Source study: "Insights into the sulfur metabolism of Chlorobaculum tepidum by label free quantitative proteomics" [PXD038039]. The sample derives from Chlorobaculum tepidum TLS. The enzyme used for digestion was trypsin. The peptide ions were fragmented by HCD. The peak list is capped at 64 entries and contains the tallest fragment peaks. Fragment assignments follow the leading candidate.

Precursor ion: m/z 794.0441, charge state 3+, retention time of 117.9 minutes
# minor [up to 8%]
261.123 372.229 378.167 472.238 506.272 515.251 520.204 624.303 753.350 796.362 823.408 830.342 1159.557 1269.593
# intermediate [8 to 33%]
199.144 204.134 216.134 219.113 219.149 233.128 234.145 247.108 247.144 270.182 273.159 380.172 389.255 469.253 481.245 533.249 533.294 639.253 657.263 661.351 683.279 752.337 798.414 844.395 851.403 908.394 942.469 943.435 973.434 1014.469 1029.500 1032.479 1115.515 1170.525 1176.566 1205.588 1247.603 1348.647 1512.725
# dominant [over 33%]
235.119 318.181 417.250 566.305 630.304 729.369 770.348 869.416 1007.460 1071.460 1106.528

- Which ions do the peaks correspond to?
  234.145 y2, 533.294 y5, 661.351 y6, 798.414 y7, 942.469 y9, 1029.500 y10, 515.251 y10^2+, 1176.566 y11, 1247.603 y12, 624.303 y12^2+, 1348.647 y13, 235.119 b2, 657.263 b6, 770.348 b7, 869.416 b8, 1032.479 b9, 216.134 y2-H2O, 380.172 b3-H2O, 639.253 b6-H2O, 752.337 b7-H2O, 851.403 b8-H2O, 1014.469 b9-H2O, 1115.515 b10-H2O, 520.204 int PYSGD

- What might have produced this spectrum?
  #1 HPYSGDLVYTAFSGSHQDAISK (prob. 99%)
Apparently also in the isolation window: VAFVVYDYPPGM[Oxidation]GR (2+, m/z 793.89): 318.181 b3, 417.250 b4, 533.249 y5, 630.304 y6, 908.394 y8, 1071.460 y9, 1170.525 y10, 1269.593 y11